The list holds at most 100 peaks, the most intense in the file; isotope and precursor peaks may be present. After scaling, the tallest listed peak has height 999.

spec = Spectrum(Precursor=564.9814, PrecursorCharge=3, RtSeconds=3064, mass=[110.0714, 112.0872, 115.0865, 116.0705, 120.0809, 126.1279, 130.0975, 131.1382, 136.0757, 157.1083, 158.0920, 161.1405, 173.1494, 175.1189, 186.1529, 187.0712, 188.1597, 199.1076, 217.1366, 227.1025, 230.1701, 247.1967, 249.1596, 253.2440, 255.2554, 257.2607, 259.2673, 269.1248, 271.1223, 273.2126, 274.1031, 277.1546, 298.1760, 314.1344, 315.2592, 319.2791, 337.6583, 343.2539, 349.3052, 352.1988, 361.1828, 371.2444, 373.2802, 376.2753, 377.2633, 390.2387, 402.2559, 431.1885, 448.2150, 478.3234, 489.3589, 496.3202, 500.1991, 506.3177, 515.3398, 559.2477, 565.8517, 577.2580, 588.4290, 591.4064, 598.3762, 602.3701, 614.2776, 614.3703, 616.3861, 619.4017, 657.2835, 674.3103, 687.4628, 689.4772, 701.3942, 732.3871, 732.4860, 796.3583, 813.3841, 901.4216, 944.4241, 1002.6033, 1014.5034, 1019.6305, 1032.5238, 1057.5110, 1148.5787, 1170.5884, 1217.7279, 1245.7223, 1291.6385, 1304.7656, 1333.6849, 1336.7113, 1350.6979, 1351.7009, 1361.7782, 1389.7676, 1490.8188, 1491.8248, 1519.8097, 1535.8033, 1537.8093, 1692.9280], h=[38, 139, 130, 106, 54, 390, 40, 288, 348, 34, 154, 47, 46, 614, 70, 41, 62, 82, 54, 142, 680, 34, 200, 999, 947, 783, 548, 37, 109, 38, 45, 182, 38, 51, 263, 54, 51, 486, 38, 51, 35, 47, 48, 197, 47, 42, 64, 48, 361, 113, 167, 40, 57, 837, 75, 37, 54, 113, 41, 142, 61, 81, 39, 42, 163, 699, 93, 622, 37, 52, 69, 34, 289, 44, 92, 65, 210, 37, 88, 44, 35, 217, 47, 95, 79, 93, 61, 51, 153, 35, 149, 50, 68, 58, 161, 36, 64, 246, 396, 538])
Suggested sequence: (tmt)-LYIIMRPESGER
Confidence: 0.99
Lower-ranked matches: none
Modified residues: a TMT 6/10/11-plex tag on the N-terminus
Chemical formula: C72[13C]4H126N19[15N]O21S
Calculated mass: 1691.9232 Da
Mass error: -0.5 ppm
Intensity explained: 56%
Bonds covered: 10 of 11
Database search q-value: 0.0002
Protein match: Uncharacterized protein (KIW84_058437, A0A9D4X7D9)
Location: 45-56
Organism: Pisum sativum
Order not shown by the fragments: M5-R6
Fragment assignments: 112.0872: immonium R-NH3; 126.1279: reporter ion; 131.1382: reporter ion; 136.0757: immonium Y; 157.1083: y1-H2O; 158.0920: y1-NH3; 175.1189: y1; 187.0712: internal GE; 199.1076: internal PE-CO; 227.1025: internal PE; 230.1701: whole tag; 249.1596: internal YI-CO; 274.1031: internal ESG; 277.1546: internal YI; 314.1344: internal PES; 315.2592: a1; 337.6583: y6++; 343.2539: b1; 361.1828: y3; 390.2387: internal YII; 431.1885: y4-NH3; 448.2150: y4; 478.3234: a2; 500.1991: internal PESGE; 506.3177: b2; 559.2477: y5-H2O; 577.2580: y5; 591.4064: a3; 619.4017: b3; 657.2835: y6-NH3; 674.3103: y6; 732.4860: b4; 813.3841: y7-NH3; 944.4241: y8-NH3; 1002.6033: b6-NH3; 1019.6305: b6; 1057.5110: y9-NH3; 1170.5884: y10-NH3; 1217.7279: a8; 1245.7223: b8; 1361.7782: a10; 1389.7676: b10; 1692.9280: parent

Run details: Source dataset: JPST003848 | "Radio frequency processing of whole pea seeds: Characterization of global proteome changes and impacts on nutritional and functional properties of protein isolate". Taxon: Lathyrus oleraceus subsp. oleraceus. The sample: material: seed protein isolate. The protease used was trypsin. Acquired on Q Exactive.